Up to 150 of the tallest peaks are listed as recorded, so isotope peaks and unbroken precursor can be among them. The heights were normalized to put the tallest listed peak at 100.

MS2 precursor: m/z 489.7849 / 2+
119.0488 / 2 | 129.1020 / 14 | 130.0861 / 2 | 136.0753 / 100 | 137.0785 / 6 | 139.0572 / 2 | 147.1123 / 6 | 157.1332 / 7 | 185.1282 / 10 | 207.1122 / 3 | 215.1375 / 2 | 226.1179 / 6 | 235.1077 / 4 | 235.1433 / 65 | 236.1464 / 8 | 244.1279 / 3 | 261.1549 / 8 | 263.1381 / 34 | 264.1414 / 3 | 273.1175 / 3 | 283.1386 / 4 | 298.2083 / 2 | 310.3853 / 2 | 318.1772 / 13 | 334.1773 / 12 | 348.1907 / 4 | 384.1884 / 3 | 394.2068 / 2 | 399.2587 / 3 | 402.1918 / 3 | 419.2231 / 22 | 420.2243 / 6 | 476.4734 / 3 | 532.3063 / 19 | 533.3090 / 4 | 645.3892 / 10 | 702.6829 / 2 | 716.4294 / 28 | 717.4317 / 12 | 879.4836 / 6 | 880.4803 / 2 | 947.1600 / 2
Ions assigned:
- 147.1123: y1
- 261.1549: y2
- 318.1772: y3
- 419.2231: y4
- 532.3063: y5
- 645.3892: y6
- 716.4294: y7
- 879.4836: y8
- 263.1381: b2
- 334.1773: b3
- 129.1020: y1-H2O
- 130.0861: y1-NH3
- 244.1279: y2-NH3
- 402.1918: y4-NH3
- 235.1433: a2
- 157.1332: int(AI-CO)
- 185.1282: int(AI)
- 207.1122: int(YA-CO)
- 215.1375: int(IT)
- 235.1077: int(YA)
- 273.1175: int(TGN)
- 348.1907: int(YAI)
- 399.2587: int(AIIT)
- 136.0753: Y immonium
- 137.0785: Y immonium isotope
- 236.1464: a2 isotope
- 264.1414: b2 isotope
- 420.2243: y4 isotope
- 533.3090: y5 isotope
- 717.4317: y7 isotope
- 880.4803: y8 isotope
Top hit: VYAIITGNK
Confidence in the match: 99%
Elemental formula: C45H75N11O13; Calculated monoisotopic mass: 977.5546 Da; Matched intensity: 93%; Cleavages seen: 8 of 8; Neutral mass: 977.555 Da

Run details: The peptides result from digestion with trypsin. Spectra were recorded on Q Exactive using HCD fragmentation.